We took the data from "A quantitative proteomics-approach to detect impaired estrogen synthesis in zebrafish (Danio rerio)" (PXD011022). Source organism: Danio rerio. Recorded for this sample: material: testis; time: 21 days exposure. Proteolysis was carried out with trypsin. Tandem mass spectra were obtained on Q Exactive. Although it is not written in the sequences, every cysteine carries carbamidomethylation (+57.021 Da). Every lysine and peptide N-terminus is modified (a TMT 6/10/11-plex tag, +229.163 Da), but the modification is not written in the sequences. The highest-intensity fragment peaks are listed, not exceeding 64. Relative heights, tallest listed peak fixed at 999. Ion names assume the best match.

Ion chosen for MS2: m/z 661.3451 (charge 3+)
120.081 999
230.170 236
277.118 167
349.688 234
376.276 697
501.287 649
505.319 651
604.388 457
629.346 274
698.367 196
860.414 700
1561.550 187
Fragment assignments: F immonium 120.081 | b6 860.414 | y1 376.276 | y2 505.319 | b3 501.287 | y3 604.388 | b4 629.346 | whole tag 230.170 | internal FE 277.118
Best hit: DGVQCAFEELVEK (0.99)
Chemical formula: C81[13C]8H142N18[15N]2O28S; Monoisotopic mass: 1981.0232 Da; Mass error: -4.9 ppm; Share of listed intensity explained: 89%; Bonds covered: 6 of 12; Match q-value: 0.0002; Observed mass: 1981.013 Da; Order not fixed by the main ion series: D1-V3, C5-A6, F7-L10